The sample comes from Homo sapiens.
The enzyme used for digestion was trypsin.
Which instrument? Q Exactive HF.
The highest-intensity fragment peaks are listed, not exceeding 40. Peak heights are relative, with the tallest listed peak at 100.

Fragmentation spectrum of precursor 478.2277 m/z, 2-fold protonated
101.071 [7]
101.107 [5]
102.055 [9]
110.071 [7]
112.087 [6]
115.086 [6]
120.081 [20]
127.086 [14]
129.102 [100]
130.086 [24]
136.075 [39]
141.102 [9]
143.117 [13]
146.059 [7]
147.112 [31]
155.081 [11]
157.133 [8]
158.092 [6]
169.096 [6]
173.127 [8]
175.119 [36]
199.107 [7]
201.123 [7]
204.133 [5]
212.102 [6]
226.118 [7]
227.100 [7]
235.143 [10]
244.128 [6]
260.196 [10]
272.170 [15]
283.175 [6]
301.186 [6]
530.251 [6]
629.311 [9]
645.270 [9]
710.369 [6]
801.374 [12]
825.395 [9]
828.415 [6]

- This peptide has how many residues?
  Residue count: 9.

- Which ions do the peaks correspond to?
  175.12 is y(1); 272.17 is y(2); 530.25 is y(4); 801.37 is y(7); 155.08 is b(2); 212.10 is b(3); 158.09 is y(1)-NH3; 127.09 is a(2); 102.06 is imm. E; 112.09 is imm. R-NH3

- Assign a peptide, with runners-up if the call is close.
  {"GPGVDQ[+0.9840]EPR": "98%"}

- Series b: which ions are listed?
  b2 and b3.

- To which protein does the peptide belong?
  Desmocollin-2 (DSC2, Q02487), residues 175 to 183.

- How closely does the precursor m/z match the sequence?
  Referenced to the computed m/z of 478.2276, the error is +0.2 ppm.